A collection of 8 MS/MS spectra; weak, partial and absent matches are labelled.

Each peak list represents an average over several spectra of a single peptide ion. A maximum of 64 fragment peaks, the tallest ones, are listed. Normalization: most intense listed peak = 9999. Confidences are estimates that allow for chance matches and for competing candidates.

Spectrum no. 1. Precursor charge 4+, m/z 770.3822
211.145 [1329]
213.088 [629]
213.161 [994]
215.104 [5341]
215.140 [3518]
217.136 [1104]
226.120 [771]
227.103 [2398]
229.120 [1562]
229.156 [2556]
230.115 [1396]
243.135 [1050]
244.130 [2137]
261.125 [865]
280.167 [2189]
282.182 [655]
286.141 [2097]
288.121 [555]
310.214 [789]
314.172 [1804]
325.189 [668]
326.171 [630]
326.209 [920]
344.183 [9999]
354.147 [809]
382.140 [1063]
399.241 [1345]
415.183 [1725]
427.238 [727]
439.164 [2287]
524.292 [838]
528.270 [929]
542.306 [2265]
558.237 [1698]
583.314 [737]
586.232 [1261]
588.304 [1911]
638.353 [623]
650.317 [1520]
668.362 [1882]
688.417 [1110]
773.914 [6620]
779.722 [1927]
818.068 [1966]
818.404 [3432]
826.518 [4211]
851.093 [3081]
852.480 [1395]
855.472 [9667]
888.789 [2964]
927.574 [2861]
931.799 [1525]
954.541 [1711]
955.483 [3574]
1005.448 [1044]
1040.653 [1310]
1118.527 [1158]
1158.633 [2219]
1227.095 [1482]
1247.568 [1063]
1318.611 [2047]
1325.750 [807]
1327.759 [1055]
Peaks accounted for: y6 650.32; y12++ 668.36; y14++ +PN 773.91; y20+++ 779.72; y21+++ +D 818.07; y22+++ +V 851.09; y23+++ +L 888.79; y24+++ +E 931.80; y25+++ +A 955.48; b2 +DV 215.10; b3 +A 286.14; b4 +E 415.18; b5 +L 528.27; y10-H2O++ 542.31; internal-AEL 314.17; y21+++ isotope 818.40
Top candidate: DVAELVDWFDARDPNPHVRPVPGYGEK (strong)
Monoisotopic mass: 3077.4995 Da | Share of listed intensity explained: 34% | Order taken from the database: D1-V2, W8-D13, P14-N15, P16-V21, P22-K27

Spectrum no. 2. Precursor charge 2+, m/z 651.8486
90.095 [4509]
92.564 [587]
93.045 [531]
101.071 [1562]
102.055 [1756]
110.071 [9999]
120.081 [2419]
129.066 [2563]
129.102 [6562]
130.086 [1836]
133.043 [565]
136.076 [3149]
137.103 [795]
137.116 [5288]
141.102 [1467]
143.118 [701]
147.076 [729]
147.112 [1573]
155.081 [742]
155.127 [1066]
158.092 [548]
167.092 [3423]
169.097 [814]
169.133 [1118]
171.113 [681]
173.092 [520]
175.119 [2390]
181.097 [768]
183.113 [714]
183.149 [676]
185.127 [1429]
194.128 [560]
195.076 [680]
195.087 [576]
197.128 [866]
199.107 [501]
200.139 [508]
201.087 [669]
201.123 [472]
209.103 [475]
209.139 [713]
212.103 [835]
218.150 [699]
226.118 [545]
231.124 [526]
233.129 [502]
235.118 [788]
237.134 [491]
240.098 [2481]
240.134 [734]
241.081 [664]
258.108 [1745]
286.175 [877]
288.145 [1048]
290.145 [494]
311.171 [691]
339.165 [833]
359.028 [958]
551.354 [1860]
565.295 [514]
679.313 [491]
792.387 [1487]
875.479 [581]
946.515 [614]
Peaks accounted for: y1 +K 147.11; y2 +A 218.15; y8 875.48; y9 +A 946.52; b2 +EQ 258.11; y1-H2O 129.10; y1-NH3 130.09; y2-H2O 200.14; y2-NH3 201.12; b2-H2O 240.10; b2-NH3 241.08; b3-H2O 339.17; a1 102.06; immonium Q 101.07
Top candidate: EQVASEKAELAK (strong)
Monoisotopic mass: 1301.6827 Da | Share of listed intensity explained: 25% | Order taken from the database: E1-Q2, S5-L10

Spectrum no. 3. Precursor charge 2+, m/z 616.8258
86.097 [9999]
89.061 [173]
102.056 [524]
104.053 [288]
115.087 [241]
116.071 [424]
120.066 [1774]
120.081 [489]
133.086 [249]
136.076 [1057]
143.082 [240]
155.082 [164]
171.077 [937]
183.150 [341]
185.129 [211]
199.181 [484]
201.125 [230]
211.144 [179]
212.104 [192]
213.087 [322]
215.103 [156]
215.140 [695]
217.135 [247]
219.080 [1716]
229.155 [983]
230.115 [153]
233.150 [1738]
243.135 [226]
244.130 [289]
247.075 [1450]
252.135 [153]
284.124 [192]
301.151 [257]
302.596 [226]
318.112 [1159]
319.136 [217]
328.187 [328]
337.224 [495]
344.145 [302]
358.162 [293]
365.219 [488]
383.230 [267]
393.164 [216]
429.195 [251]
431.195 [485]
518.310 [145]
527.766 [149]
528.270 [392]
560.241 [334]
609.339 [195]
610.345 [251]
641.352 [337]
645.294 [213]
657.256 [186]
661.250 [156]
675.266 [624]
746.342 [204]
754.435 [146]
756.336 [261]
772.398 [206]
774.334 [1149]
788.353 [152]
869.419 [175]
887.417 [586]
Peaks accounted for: y1 +T 120.07; y2 +I 233.15; b2 +DM 247.08; b3 +A 318.11; b4 +L 431.20; b5 +E 560.24; b6 +D 675.27; b7 +V 774.33; b8 +L 887.42; y1-H2O 102.06; y2-H2O 215.14; b6-H2O 657.26; a2 219.08; a7 746.34; internal-AL 185.13; internal-DV 215.10; internal-LE 243.14; internal-DVL 328.19; internal-EDV 344.15; internal-LED 358.16; internal-ALED 429.20; immonium L/I 86.10; immonium M 104.05
Top candidate: DMALEDVLIIT (very strong)
Monoisotopic mass: 1231.6370 Da | Share of listed intensity explained: 66% | Order taken from the database: D1-M2

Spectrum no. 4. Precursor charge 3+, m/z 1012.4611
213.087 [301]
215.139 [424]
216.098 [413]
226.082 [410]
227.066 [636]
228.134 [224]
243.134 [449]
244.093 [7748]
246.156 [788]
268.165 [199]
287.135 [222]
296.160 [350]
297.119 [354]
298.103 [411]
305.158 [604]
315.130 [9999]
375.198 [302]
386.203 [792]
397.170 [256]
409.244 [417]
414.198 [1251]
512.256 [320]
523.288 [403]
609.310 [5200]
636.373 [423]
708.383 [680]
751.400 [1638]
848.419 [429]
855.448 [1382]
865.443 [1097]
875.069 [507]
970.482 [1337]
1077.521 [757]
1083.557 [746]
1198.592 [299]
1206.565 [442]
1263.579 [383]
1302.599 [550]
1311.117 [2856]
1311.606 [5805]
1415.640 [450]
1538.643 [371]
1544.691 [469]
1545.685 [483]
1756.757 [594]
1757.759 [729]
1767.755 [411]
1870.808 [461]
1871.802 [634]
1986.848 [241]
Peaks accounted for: y2 +AR 246.16; y3 +E 375.20; y4 +H 512.26; y5 +P 609.31; y5++ 305.16; y6 +V 708.38; y7 +F 855.45; y8 +D 970.48; y9 +L 1083.56; y10 +D 1198.59; y12 +GC[Carbamidomethyl] 1415.64; y13 +E 1544.69; y15 +PD 1756.76; y16 +N 1870.81; y23++ 1311.61; b2 +DQ 244.09; b3 +A 315.13; b4 +V 414.20; y23-H2O++ 1302.60; b2-H2O 226.08; b2-NH3 227.07; b3-H2O 297.12; b3-NH3 298.10; b4-NH3 397.17; a2 216.10; a3 287.14; a4 386.20; internal-PD 213.09; internal-TI 215.14; internal-AVP 268.17; internal-PPT 296.16; internal-PPTI 409.24; y13 isotope 1545.69; y15 isotope 1757.76; y16 isotope 1871.80
Top candidate: DQAVPPTIN[Deamidated]LDNPDEGC[Carbamidomethyl]DLDFVPHEAR (weak); alternatively DQAVPPTINLDN[Deamidated]PDEGC[Carbamidomethyl]DLDFVPHEAR (weak)

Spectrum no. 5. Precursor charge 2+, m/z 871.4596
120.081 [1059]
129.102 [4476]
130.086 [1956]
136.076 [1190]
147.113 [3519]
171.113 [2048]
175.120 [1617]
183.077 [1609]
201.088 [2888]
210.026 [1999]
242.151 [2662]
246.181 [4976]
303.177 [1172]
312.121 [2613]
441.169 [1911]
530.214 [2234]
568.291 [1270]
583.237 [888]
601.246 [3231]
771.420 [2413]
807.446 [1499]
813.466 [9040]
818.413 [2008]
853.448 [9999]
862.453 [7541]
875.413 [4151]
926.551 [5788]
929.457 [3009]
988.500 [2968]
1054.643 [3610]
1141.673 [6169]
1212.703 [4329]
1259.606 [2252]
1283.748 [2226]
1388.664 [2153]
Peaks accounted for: y1 +K 147.11; y2 +V 246.18; y8 813.47; y9 +I 926.55; y10 +K 1054.64; y11 +S 1141.67; y12 +A 1212.70; y13 +A 1283.75; y15++ +EE 771.42; b2 +EA 201.09; b5 +EEA 530.21; b6 +A 601.25; b9 +SKI 929.46; y1-H2O 129.10; y1-NH3 130.09; b2-H2O 183.08; b3-H2O 312.12; b6-H2O 583.24; precursor-H2O++ 862.45; internal-IG 171.11; internal-IGA 242.15
Top candidate: EAEEAASKIGAGPWVVK (very strong)
Monoisotopic mass: 1740.9046 Da | Share of listed intensity explained: 69% | Order taken from the database: E1-A2, G10-V15

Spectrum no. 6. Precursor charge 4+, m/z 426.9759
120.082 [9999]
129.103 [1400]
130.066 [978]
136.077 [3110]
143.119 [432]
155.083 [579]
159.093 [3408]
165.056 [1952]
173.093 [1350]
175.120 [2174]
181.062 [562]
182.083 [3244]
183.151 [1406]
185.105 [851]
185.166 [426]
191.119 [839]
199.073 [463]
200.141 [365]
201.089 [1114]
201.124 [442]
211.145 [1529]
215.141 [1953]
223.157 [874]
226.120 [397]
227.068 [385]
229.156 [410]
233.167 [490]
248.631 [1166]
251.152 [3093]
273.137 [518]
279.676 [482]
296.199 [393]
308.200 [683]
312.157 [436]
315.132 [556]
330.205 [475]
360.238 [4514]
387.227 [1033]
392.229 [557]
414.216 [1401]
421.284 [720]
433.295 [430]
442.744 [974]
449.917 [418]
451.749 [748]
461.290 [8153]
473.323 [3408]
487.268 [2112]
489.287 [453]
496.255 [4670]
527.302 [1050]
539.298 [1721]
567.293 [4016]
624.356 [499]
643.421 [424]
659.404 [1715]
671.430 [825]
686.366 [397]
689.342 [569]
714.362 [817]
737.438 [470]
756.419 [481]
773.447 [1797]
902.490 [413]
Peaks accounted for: y1 +R 175.12; y3 +GK 360.24; y4 +L 473.32; y5 +W 659.40; y5++ 330.21; y6 +N 773.45; y6++ 387.23; y7 +E 902.49; y7++ 451.75; y8++ +A 487.27; y11+++ +RAF 449.92; y6-NH3 756.42; y7-H2O++ 442.74; b2-H2O 227.07; b4-H2O 496.26; b4-H2O++ 248.63; b5-H2O 567.29; b6-H2O 714.36; internal-AE-CO 173.09; internal-AE 201.09; internal-AEN 315.13; internal-NWL 414.22; immonium F 120.08; immonium W 159.09
Top candidate: EDIRAFAENWLGKR (very strong)
Monoisotopic mass: 1703.8744 Da | Share of listed intensity explained: 52% | Order taken from the database: E1-I3, R4-F6, G12-K13

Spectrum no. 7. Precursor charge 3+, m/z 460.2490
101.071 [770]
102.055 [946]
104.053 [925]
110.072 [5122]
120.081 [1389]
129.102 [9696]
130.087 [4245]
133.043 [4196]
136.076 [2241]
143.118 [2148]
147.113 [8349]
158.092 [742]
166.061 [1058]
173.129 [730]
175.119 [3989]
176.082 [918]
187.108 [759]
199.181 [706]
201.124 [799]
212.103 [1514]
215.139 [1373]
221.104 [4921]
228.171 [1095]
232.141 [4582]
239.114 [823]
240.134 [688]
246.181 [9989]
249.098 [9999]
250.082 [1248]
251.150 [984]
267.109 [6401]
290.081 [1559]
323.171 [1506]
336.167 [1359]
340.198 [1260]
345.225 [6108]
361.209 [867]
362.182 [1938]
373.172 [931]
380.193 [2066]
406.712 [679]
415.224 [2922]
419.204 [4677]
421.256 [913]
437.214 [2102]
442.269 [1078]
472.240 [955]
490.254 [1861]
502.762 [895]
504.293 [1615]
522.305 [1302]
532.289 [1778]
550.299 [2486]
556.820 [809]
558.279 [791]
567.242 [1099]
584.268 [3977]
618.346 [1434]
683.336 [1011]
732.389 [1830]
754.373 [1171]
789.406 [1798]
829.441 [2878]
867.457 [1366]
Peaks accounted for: y1 +K 147.11; y2 +V 246.18; y3 +D 361.21; y4 +E 490.25; y5 +K 618.35; y6 +N 732.39; y7 +P 829.44; y7++ 415.22; y10++ +LGL 556.82; b2 +EH 267.11; b3 +L 380.19; b4 +G 437.21; b5 +L 550.30; y1-H2O 129.10; y1-NH3 130.09; y2-H2O 228.17; y4-H2O 472.24; y7-NH3++ 406.71; b2-H2O 249.10; b3-H2O 362.18; b4-H2O 419.20; b5-H2O 532.29; b10-H2O++ 558.28; a1 102.06; a2 239.11; a5 522.31; internal-PN 212.10; internal-HL 251.15; internal-PNK 340.20; internal-KED 373.17; internal-HLGL 421.26; internal-PNKED 584.27; internal-PNKEDV 683.34; immonium H 110.07
Top candidate: EHLGLPNKEDVK (very strong)
Monoisotopic mass: 1377.7252 Da | Share of listed intensity explained: 65% | Order taken from the database: E1-H2

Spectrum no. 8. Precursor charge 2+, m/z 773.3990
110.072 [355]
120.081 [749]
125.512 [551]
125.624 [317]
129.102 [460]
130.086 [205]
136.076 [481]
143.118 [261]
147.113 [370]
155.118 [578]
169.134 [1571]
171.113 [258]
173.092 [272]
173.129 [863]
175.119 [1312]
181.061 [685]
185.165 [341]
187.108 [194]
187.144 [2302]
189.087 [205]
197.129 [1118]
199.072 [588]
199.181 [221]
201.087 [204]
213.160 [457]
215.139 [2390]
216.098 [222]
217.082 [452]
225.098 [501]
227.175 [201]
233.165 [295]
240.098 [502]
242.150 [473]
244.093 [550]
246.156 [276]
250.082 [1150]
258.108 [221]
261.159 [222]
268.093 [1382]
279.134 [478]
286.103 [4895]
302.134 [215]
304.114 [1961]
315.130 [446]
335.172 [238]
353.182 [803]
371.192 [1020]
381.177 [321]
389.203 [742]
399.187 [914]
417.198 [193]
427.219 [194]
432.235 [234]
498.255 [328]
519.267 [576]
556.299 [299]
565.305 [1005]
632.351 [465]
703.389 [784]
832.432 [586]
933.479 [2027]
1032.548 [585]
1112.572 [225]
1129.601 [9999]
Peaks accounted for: y1 +R 175.12; y2 +A 246.16; y3 +W 432.24; y4 +S 519.27; y5 +L 632.35; y6 +A 703.39; y7 +E 832.43; y8 +T 933.48; y9 +V 1032.55; y10 +P 1129.60; y10++ 565.31; b2 +ES 217.08; b3 +S 304.11; b4 +I 417.20; y10-NH3 1112.57; y10-H2O++ 556.30; b2-H2O 199.07; b3-H2O 286.10; b4-H2O 399.19; a2 189.09; a4 389.20; internal-PV-CO 169.13; internal-EA-CO 173.09; internal-PV 197.13; internal-EA 201.09; internal-TEA 302.13; internal-PVTE 427.22; internal-PVTEA 498.26
Top candidate: ESSIPVTEALSWAR (very strong)
Monoisotopic mass: 1544.7835 Da | Share of listed intensity explained: 60% | Order taken from the database: E1-S2

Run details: organism=Escherichia coli. MS/MS fragmentation: HCD.